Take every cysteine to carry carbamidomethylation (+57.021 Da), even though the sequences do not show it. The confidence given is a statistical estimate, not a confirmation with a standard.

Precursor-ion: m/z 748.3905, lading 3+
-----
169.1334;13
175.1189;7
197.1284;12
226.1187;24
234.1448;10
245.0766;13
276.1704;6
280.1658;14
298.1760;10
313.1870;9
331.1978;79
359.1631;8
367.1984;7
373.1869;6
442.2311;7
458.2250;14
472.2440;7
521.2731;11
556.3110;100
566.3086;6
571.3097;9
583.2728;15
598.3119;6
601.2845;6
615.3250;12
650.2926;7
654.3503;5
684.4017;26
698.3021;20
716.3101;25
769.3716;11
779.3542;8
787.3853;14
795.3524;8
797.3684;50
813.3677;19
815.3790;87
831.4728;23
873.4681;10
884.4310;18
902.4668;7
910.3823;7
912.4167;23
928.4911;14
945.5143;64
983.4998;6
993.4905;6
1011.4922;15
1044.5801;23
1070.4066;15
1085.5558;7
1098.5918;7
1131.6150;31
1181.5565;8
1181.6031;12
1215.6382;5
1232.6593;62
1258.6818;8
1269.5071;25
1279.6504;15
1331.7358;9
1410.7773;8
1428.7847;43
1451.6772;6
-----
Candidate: EDLKDDVPVTSVNFKPQPSK
ID confidence: 99%
PTMs: none; Theoretical neutral mass: 2242.1481 Da; Precursor mass error: +0.7 ppm; Intensity explained: 77%; Bonds covered: 14 of 19; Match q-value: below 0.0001; Observed mass: 2242.150 Da; Order not shown by the fragments: E1-D2, L3-D5, P16-Q17, S19-K20
Marked peaks: {"y2": 234.1448, "y3": 331.1978, "y5": 556.3110, "y6": 684.4017, "y7": 831.4728, "y8": 945.5143, "y9": 1044.5801, "y10": 1131.6150, "y10 2+": 566.3086, "y11": 1232.6593, "y12": 1331.7358, "y13": 1428.7847, "b2": 245.0766, "b5": 601.2845, "b6": 716.3101, "b7": 815.3790, "b9": 1011.4922, "y3-H2O": 313.1870, "y4-NH3": 442.2311, "y8-NH3": 928.4911, "y11-NH3": 1215.6382, "y13-H2O": 1410.7773, "b5-H2O": 583.2728, "b6-H2O": 698.3021, "b7-H2O": 797.3684, "b9-H2O": 993.4905, "b11-H2O": 1181.5565, "b16-NH3 2+": 884.4310, "a7": 787.3853, "a9": 983.4998, "internal-VP-CO": 169.1334, "internal-VP": 197.1284, "internal-PQ": 226.1187, "internal-FK": 276.1704, "internal-PVT-H2O": 280.1658, "internal-PVT": 298.1760, "internal-KDDV": 458.2250}

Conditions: Experimental condition: organism: Cuerna striata; material: spermatostyles (pooled from several males); extract: SDS-PAGE gel slice, in-gel tryptic digest; fraction: gel slice 3. Digestion of the proteins employed trypsin. These spectra were measured on Orbitrap Fusion Lumos.